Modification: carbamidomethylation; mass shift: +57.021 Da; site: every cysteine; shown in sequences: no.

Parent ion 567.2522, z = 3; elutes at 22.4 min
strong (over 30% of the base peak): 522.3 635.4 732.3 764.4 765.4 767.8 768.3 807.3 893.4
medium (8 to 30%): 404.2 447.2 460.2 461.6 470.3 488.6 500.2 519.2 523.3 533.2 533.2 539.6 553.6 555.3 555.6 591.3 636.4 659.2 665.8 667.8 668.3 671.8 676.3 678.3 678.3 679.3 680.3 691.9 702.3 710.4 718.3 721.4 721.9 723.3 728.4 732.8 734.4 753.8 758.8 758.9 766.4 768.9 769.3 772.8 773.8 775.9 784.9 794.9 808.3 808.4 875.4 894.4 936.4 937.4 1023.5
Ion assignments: y4 = 522.3 | y5 +I = 635.4 | y6 +E = 764.4 | y7 +E = 893.4 | y7 2+ = 447.2 | y9 2+ +SE = 555.3 | y13 2+ = 784.9 | b5 = 591.3 | b6 +S = 678.3 | b7 +E = 807.3 | b7 2+ = 404.2 | b8 +E = 936.4 | b9 2+ +E = 533.2 | b11 2+ +IR = 667.8 | b12 2+ +E = 732.3 | b13 2+ +A = 767.8 | y4 iso1 = 523.3 | y5 iso1 = 636.4 | b7 iso1 = 808.3 | y7 iso1 = 894.4
Peptide call: MKDTDSEEEIREAF (99%)
Modified residues: none
Elemental formula: C70H110N18O29S
Theoretical neutral mass: 1698.7407 Da
Mass error: -3.5 ppm
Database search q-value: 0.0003
Protein: Calmodulin-1 (CALM1, P0DP23)
Neutral mass: 1698.735 Da
Order taken from the database: K2-D5

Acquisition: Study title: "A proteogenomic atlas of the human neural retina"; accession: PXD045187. The sample under study is from Homo sapiens. Proteogenomic atlas of the healthy human neural retina, combining long-read RNA sequencing, whole-genome sequencing and shotgun proteomics to find novel transcript and protein isoforms. Neural retina from three donors without visual impairment was digested with several proteases to maximise coverage and searched against a custom database of predicted novel open reading frames. Retina homogenised, reduced/alkylated, in-solution digestion with trypsin, chymotrypsin or LysC+AspN; Evosep One C18 (30 samples/day), timsTOF Pro 2, positive mode dda-PASEF. Sample details: material: neural retina; clinical group: healthy (no visual impairment). Digestion of the proteins employed chymotrypsin. What were the spectra measured on? timsTOF Pro 2. Low-resolution MS/MS; allow 0.5 m/z on fragment masses.